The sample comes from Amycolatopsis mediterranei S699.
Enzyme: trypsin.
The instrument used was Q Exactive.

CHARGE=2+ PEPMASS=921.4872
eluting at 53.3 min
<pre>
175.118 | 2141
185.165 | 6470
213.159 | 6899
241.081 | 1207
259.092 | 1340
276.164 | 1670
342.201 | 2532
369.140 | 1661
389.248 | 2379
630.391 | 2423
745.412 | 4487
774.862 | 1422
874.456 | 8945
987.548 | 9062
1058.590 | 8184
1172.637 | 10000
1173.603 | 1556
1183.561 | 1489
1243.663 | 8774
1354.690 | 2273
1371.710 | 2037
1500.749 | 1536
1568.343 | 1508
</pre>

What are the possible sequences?
#1 IVEEQANALEDQLLTR: 99%

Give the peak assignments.
* 1172.64 = y10+
* 987.55 = y8+
* 874.46 = y7+
* 1243.66 = y11+
* 1058.59 = y9+
* 213.16 = b2+
* 185.17 = a2+
* 745.41 = y6+
* 342.20 = b3+
* 630.39 = y5+
* 389.25 = y3+
* 1354.69 = y12-NH3+
* 175.12 = y1+
* 1371.71 = y12+
* 276.16 = y2+
* 1500.75 = y13+
* 259.09 = int EE
* 241.08 = int EE-H2O

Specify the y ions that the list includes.
y1, y2, y3, y5, y6, y7, y8, y9, y10, y11, y12 and y13.